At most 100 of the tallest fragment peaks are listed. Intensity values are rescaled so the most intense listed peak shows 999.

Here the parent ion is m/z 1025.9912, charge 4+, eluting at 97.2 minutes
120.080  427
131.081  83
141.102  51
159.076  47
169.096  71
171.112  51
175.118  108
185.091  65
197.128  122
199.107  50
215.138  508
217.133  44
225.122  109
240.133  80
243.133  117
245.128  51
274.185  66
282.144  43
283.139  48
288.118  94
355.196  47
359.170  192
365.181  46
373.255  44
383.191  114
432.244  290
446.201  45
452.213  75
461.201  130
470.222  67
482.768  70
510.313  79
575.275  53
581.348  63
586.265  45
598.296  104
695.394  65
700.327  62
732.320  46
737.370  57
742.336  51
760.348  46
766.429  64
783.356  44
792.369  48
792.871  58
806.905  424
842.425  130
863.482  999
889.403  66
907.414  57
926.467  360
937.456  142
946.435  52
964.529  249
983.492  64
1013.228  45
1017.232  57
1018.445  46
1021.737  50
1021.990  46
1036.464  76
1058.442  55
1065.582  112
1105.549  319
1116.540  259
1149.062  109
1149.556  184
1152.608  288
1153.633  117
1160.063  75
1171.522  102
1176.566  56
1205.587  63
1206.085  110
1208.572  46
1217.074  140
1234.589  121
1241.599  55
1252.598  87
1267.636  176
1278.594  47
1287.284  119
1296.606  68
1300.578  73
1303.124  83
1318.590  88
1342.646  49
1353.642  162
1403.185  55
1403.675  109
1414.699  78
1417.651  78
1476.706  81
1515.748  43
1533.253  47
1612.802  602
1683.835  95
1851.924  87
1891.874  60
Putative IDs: unassigned

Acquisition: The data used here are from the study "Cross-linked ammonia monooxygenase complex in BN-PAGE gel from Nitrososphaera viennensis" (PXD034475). Taxonomy: Nitrososphaera viennensis EN76. The sample: strain: EN76; material: membrane protein complex (ammonia monooxygenase band); treatment: DSSO cross-linking; medium: freshwater medium with ammonium chloride and pyruvate, continuous culture; extract: DDM membrane extract, BN-PAGE band 7. The proteins underwent trypsin digestion. Instrument: Q Exactive HF (fragmentation by HCD).